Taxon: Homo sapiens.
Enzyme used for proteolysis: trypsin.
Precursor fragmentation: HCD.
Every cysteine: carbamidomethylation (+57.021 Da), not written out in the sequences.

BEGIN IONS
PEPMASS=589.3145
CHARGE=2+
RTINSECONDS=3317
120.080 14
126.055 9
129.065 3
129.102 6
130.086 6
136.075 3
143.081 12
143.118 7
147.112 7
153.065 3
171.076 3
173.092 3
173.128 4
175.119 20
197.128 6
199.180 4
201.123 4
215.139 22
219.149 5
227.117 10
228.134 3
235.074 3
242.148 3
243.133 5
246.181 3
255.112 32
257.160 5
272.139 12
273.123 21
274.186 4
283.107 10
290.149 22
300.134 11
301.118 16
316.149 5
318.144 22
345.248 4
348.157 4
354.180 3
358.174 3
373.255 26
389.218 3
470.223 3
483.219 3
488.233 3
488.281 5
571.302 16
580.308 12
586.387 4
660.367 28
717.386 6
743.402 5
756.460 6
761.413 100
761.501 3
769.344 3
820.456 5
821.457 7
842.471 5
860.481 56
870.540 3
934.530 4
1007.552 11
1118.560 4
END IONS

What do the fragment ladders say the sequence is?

Precursor m/z = 589.3145, charge = 2+, neutral mass = 1176.614 Da.

y series from the C-terminal end, starting value H2O + H+ (19.018):
y1 175.119: +156.101 = R
y2 274.186: +99.067 = V
y3 373.255: +99.069 = V
y4 488.281: +115.026 = D
y6 660.367: +172.086 = a gap (could be A + T, in either order)
y7 761.413: +101.046 = T
y8 860.481: +99.068 = V
y9 1007.552: +147.071 = F
Last y -> MH+ (whole peptide): 170.07 = Q with the terminal +42.01

Stepping through the b ions from the N-terminus, beginning from a proton (1.007):
b1 171.076: +170.069 = Q with the terminal +42.01
b2 318.144: +147.068 = F

These steps get as far as [Acetyl]-QFVT[172.086 Da]DVVR, leaving the gaps open.

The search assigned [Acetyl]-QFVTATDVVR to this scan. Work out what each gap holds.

Gap 172.086 -> AT (172.085)
Calculated mass 1176.614 Da; observed 1176.614 Da.

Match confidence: 99%
Labelled peaks: 120.080 = F immonium, 143.081 = a(1), 171.076 = b(1), 173.092 = internal-TA, 173.128 = internal-VT-28, 175.119 = y(1), 201.123 = internal-VT, 257.160 = y(2)-17, 274.186 = y(2), 290.149 = a(2), 300.134 = b(2)-18, 301.118 = b(2)-17, 316.149 = internal-TDV, 318.144 = b(2), 373.255 = y(3), 389.218 = a(3), 488.281 = y(4), 580.308 = p-18^2, 660.367 = y(6), 743.402 = y(7)-18, 761.413 = y(7), 842.471 = y(8)-18, 860.481 = y(8), 1007.552 = y(9)